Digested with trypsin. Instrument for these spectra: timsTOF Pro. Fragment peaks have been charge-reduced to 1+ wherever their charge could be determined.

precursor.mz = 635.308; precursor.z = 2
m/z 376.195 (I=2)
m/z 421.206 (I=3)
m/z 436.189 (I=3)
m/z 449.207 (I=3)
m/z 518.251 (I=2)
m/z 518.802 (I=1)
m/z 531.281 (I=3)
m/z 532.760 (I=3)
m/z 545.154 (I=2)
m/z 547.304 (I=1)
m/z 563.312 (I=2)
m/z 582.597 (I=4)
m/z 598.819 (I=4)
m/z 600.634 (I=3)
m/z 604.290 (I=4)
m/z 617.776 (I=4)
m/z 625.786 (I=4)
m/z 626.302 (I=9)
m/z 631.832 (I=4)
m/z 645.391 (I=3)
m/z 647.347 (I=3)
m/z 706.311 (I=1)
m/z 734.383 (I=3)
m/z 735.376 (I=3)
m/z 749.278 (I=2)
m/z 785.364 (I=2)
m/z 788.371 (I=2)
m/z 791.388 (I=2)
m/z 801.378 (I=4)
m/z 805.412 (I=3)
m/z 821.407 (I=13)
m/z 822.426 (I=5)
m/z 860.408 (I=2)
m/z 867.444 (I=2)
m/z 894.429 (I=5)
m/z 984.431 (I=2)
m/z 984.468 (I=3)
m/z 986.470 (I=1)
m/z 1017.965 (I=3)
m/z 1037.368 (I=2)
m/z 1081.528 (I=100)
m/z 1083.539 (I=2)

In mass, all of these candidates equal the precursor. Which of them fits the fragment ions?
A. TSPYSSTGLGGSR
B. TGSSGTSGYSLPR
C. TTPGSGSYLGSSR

TSPYSSTGLGGSR, listed as A. The b and y ion matches total 8 for A, 0 for B and 0 for C.

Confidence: confident, 99%
Peak labels: 376.195: y4; 421.206: a4; 449.207: b4; 532.760: y11-NH3++; 626.302: precursor-H2O++; 647.347: y7; 706.311: b7-H2O; 734.383: y8; 821.407: y9; 894.429: b9; 984.468: y10; 1081.528: y11